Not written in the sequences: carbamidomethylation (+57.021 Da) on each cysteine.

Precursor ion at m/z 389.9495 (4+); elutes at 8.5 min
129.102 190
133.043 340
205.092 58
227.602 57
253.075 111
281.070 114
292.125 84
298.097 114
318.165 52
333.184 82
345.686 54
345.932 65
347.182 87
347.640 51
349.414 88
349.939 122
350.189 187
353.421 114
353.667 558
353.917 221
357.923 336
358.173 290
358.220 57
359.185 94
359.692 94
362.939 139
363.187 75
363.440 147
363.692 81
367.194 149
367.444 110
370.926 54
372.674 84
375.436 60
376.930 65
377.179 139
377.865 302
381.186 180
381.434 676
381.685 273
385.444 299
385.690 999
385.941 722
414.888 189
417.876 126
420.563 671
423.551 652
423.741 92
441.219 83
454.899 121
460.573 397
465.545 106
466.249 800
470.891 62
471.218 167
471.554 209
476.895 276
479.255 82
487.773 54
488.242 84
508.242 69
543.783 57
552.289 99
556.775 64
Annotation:
358.220 → y5^2+
423.741 → y6^2+
487.773 → y7^2+
552.289 → y8^2+
420.563 → y9^3+
466.249 → y10^3+
349.939 → y10^4+
298.097 → b2
227.602 → b3^2+
292.125 → b4^2+
470.891 → b10^3+
129.102 → y1-18
479.255 → y7-17^2+
543.783 → y8-17^2+
347.640 → b5-17^2+
133.043 → a1
385.444 → precursor-18^4+
385.690 → precursor-17^4+
350.189 → y10^4+ 13C
385.941 → precursor-17^4+ 13C
Top candidate: CHREQMQRQRK
Match confidence: strong, 90%
Calculated monoisotopic mass: 1555.7572 Da
Bond coverage: 7 of 10
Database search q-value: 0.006
From protein: Rab5 GDP/GTP exchange factor isoform X1 (LOC113504389, A0A7E5WP38)
Protein's organism: Trichoplusia ni
Order not fixed by the main ion series: Q7-R10

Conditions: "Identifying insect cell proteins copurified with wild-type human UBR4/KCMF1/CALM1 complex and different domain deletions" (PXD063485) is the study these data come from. Species: Trichoplusia ni. Conditions of this sample: strain: High Five cells; material: purified recombinant human UBR4/KCMF1/CALM1 complex with copurified insect proteins; extract: HisTrap affinity and size-exclusion purification. The sample was digested using trypsin. Data were collected with HCD fragmentation on Orbitrap Exploris 480.